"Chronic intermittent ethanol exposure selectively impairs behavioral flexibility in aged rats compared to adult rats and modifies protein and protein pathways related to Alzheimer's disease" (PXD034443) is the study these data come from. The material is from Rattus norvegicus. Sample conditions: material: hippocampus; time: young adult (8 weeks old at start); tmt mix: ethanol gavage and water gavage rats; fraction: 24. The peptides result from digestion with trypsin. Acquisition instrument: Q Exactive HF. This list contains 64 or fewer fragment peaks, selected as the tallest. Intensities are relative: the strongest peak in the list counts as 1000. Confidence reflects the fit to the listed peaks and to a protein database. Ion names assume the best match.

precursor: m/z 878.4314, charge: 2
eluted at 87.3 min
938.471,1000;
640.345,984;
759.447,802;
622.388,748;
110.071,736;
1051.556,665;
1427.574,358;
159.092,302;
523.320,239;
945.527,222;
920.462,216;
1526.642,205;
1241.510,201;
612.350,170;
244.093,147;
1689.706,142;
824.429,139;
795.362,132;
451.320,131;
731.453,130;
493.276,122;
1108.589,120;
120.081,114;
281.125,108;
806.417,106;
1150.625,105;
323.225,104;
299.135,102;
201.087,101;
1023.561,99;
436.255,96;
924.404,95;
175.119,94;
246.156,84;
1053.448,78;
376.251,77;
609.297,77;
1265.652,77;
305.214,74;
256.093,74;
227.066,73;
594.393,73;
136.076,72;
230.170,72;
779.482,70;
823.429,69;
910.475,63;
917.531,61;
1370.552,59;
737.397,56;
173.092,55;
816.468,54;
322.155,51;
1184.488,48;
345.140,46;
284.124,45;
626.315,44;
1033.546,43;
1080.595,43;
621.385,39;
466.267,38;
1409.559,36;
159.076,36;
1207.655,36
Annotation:
b1: 436.255
b2: 493.276
b3: 640.345
b4: 737.397
b5: 824.429
b6: 938.471
b7: 1051.556
b8: 1150.625
b9: 1265.652
y2-H2O: 244.093
b5-H2O: 806.417
b6-H2O: 920.462
b7-H2O: 1033.546
a3: 612.350
a6: 910.475
a7: 1023.561
internal PSN-H2O: 281.125
internal PSN: 299.135
internal DSAA: 345.140
internal PSNIVD: 626.315
immonium F: 120.081
whole tag: 305.214
Putative IDs:
1. (+304.21)-MGFPSNIVDSAAEN | 0.99
Modifications: a TMTpro tag on the N-terminus | Molecular formula: C69[13C]7H119N17[15N]2O26S | Calculated mass: 1754.8470 Da | Mass error: +0.7 ppm | Bond coverage: 9 of 13 | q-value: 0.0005 | Precursor neutral mass: 1754.848 Da | Specificity: one end was not made by the enzyme | Residues the ladder does not order: S10-N14